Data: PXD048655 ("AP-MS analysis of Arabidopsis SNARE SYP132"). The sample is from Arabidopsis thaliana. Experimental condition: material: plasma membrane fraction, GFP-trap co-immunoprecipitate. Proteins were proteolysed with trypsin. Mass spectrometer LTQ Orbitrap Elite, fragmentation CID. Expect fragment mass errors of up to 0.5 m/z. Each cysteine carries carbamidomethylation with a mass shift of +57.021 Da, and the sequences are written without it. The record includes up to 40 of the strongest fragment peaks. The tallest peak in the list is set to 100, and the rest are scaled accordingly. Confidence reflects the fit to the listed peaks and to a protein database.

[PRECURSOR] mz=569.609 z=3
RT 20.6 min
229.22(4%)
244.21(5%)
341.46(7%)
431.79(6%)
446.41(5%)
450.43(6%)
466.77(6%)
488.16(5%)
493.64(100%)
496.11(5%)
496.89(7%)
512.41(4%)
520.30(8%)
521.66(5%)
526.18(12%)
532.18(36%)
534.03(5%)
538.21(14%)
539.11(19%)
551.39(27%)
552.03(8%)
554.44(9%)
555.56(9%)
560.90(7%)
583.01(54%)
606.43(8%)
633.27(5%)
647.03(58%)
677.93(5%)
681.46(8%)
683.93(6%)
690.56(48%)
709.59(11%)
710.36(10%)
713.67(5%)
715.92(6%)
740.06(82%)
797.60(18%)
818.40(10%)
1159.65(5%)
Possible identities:
1. LDVSKGDRDDCTVAR (confidence 99%)
Elemental formula: C67H115N23O27S
Theoretical neutral mass: 1705.8053 Da
Bonds covered: 9 of 14
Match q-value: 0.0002
Precursor neutral mass: 1705.805 Da
Peak identities: 446.41: y4, 606.43: y5, 496.89: y8^2, 554.44: y9^2, 583.01: y10^2, 647.03: y11^2, 431.79: y11^3, 690.56: y12^2, 740.06: y13^2, 797.60: y14^2, 532.18: y14^3, 551.39: b10^2, 818.40: y7-H2O, 493.64: b9^2 or y13^3, 526.18: b5-NH3 or y14-H2O^3